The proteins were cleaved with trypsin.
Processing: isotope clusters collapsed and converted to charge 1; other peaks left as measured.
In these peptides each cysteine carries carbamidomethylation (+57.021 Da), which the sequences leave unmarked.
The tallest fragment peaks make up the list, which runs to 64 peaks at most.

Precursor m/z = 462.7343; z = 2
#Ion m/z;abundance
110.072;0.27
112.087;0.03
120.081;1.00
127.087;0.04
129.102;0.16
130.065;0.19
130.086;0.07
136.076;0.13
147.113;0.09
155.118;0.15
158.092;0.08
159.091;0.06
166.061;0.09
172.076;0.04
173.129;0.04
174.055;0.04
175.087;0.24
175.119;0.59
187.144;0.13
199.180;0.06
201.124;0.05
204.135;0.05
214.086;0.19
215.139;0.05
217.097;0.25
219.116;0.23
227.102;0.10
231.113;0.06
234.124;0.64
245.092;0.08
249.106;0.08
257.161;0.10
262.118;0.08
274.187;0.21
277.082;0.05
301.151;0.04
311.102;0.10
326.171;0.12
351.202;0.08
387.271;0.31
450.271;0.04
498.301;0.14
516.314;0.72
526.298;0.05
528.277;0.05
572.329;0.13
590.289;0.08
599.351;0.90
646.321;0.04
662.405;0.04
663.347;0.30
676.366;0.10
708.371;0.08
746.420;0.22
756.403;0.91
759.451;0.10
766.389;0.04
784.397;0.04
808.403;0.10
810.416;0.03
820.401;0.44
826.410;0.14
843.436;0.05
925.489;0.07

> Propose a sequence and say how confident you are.
NFM[Oxidation]ELVR - almost certain

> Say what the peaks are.
mz,ion
112.087,imm. R-NH3
120.081,imm. F
158.092,y1-NH3
175.119,y1
234.124,a2
245.092,b2-NH3
257.161,y2-NH3
262.118,b2
274.187,y2
387.271,y3
498.301,y4-H2O
516.314,y4
599.351,y5-CH4SO
646.321,y5-NH3
663.347,y5
746.420,y6-CH4SO
810.416,y6